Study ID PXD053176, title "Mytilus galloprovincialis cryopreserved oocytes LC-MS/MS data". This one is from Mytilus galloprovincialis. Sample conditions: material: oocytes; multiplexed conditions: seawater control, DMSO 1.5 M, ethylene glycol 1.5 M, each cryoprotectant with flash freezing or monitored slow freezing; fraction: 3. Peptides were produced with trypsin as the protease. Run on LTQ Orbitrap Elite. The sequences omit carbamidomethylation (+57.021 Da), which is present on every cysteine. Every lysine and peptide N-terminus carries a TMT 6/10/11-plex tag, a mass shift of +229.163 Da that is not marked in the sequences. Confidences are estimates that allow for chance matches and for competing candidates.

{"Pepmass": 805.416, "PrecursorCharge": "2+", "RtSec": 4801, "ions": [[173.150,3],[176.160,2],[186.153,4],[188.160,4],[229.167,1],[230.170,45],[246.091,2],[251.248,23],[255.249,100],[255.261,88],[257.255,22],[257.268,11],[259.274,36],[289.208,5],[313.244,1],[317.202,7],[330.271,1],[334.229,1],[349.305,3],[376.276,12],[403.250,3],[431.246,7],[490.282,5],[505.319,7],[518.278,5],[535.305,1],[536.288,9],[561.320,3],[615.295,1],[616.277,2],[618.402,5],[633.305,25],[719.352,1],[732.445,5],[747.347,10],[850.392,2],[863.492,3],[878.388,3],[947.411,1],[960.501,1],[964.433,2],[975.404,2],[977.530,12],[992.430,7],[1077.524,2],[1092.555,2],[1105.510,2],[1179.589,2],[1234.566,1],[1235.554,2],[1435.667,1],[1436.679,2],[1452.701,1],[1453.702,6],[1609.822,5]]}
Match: SNSDNMNLEK
Reliability: 75%
Neutral mass: 1608.817 Da
Fragment annotation: 230.17: tag ion | 289.21: a1 | 317.20: b1 | 376.28: y1 | 403.25: a2 | 431.25: b2 | 490.28: a3 | 505.32: y2 | 518.28: b3 | 615.30: b4-H2O | 616.28: b4-NH3 | 618.40: y3 | 633.31: b4 | 719.35: a5 | 732.45: y4 | 747.35: b5 | 850.39: a6 | 863.49: y5 | 878.39: b6 | 960.50: y6-NH3 | 964.43: a7 | 975.40: b7-NH3 | 977.53: y6 | 992.43: b7 | 1077.52: a8 | 1092.56: y7 | 1105.51: b8 | 1179.59: y8 | 1234.57: b9 | 1609.82: p